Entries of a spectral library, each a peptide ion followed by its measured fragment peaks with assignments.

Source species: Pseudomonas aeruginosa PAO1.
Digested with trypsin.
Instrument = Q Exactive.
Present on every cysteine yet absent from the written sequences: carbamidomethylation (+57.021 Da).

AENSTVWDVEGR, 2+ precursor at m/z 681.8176
155.082   7, 157.061   2, 171.114   1, 173.092   30 [a2], 173.128   2, 174.087   2 [int(NS-CO)],
175.119   10 [y1], 184.071   2 [int(NS-H2O)], 201.086   33 [b2], 202.083   4 [int(NS)], 214.154   2, 224.139   3,
226.082   4 [int(EN-H2O)], 232.140   28 [y2], 242.149   2, 244.092   3 [int(EN)], 267.108   6, 268.092   2,
270.143   3, 285.091   2, 285.118   12, 296.172   2, 302.111   2 [int(WD)], 313.115   3,
315.130   11 [b3], 326.145   2, 357.139   2, 361.181   13 [y3], 384.147   2 [b4-H2O], 384.191   2,
396.151   3, 401.185   3, 402.162   2 [b4], 460.250   42 [y4], 467.189   3, 485.200   7 [b5-H2O],
534.263   3, 575.277   32 [y5], 584.265   3 [b6-H2O], 744.337   3 [y6-NH3], 761.355   100 [y6], 761.493   3,
860.423   49 [y7], 860.583   3, 922.398   3, 961.473   30 [y8], 1012.485   7, 1021.473   4,
1048.501   21 [y9], 1120.558   3, 1145.522   4 [y10-NH3], 1162.548   19 [y10]
Confidence in the match: confident, 99%